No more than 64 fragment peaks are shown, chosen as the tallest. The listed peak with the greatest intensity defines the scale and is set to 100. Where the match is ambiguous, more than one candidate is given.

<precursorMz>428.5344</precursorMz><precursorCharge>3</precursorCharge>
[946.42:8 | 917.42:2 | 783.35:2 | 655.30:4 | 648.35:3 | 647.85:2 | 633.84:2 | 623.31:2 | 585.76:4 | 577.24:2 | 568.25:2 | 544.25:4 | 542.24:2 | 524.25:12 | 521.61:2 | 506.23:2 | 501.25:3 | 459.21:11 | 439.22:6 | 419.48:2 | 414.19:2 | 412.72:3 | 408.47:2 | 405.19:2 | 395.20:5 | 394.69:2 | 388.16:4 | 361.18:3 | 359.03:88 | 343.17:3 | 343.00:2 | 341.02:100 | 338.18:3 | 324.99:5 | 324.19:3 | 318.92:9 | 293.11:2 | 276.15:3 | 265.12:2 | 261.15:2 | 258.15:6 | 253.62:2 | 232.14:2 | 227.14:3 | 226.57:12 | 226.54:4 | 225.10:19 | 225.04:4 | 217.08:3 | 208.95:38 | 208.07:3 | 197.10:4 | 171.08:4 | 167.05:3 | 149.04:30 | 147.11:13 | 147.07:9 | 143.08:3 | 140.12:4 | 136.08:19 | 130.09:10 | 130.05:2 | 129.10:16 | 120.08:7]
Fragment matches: 147.11 -> y1 +K, 276.15 -> y2 +E, 439.22 -> y3 +Y, 568.25 -> y4 +E, 655.30 -> y5 +S, 783.35 -> y6 +Q, 946.42 -> y7 +Y, 542.24 -> y8++ +H, 585.76 -> y9++ +S, 338.18 -> b3 +LSH, 501.25 -> b4 +Y, 129.10 -> y1-H2O, 130.09 -> y1-NH3, 258.15 -> y2-H2O, 577.24 -> y9-NH3++, 414.19 -> b7-H2O++, 136.08 -> imm Y
Matches: {"LSHYQSEYEK": "99%"}
Modified residues: none
Elemental formula: C57H82N14O20
Matched intensity: 20%
Bonds covered: 9 of 9
Measured neutral mass: 1282.581 Da
Order not fixed by the main ion series: none

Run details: Origin (species): Arabidopsis thaliana. The study asks how root TGA1 and TGA4 transcription factors integrate shoot-derived nitrogen deficiency signals (CEPD1, CEPD2, CEPDL2) and sufficiency signals (GrxS1-S8) to regulate high-affinity nitrate uptake in Arabidopsis. enzyme=trypsin. Data were collected with HCD fragmentation on Orbitrap Exploris 480.